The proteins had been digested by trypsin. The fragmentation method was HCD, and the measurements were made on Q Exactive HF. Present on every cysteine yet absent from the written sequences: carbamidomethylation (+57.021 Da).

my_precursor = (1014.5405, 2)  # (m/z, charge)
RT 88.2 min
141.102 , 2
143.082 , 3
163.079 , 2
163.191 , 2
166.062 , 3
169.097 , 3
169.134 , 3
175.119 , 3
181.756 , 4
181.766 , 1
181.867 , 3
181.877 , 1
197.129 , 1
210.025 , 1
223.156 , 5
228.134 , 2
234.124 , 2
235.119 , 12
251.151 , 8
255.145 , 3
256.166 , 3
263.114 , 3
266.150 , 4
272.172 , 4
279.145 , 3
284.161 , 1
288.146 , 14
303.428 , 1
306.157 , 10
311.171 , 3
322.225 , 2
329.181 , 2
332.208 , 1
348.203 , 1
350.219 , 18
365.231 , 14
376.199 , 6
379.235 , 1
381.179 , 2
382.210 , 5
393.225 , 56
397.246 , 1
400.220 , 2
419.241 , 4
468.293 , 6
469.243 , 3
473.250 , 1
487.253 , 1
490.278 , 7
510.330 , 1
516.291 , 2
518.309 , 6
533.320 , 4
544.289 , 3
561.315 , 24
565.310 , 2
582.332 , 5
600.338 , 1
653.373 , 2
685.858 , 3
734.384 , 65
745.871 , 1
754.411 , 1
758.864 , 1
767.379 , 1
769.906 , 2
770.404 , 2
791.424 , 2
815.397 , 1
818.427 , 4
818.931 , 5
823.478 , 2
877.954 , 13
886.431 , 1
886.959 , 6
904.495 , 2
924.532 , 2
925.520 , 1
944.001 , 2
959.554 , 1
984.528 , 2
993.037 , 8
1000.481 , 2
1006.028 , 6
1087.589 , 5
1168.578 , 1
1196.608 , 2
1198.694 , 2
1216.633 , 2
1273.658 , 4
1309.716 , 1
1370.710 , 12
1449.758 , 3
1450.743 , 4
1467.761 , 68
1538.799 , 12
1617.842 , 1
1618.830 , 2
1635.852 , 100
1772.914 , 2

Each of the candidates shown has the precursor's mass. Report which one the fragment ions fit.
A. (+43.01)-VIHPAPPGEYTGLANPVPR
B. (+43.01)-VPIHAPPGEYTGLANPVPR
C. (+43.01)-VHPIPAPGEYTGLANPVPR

(+43.01)-VIHPAPPGEYTGLANPVPR, choice A.

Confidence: 0.90
Peak assignments:
175.119 y1
272.172 y2
468.293 y4
582.332 y5
653.373 y6
823.478 y8
924.532 y9
1087.589 y10
1216.633 y11
1273.658 y12
1370.710 y13
685.858 y13(2+)
1467.761 y14
734.384 y14(2+)
1538.799 y15
769.906 y15(2+)
1635.852 y16
818.427 y16(2+)
1772.914 y17
886.959 y17(2+)
143.082 b1
256.166 b2
393.225 b3
490.278 b4
561.315 b5
255.145 y2-17
565.310 y5-17
1449.758 y14-18
1450.743 y14-17
1617.842 y16-18
1618.830 y16-17
877.954 y17-18(2+)
365.231 a3
533.320 a5
1006.028 precursor-17(2+)
141.102 internal PA-28
169.097 internal PA
169.134 internal PV-28
197.129 internal PV
223.156 internal IH-28
235.119 internal HP
251.151 internal IH
266.150 internal PAP
306.157 internal HPA
311.171 internal NPV
348.203 internal IHP
381.179 internal PPGE
382.210 internal ANPV
419.241 internal IHPA
770.404 y15(2+) 13C
818.931 y16(2+) 13C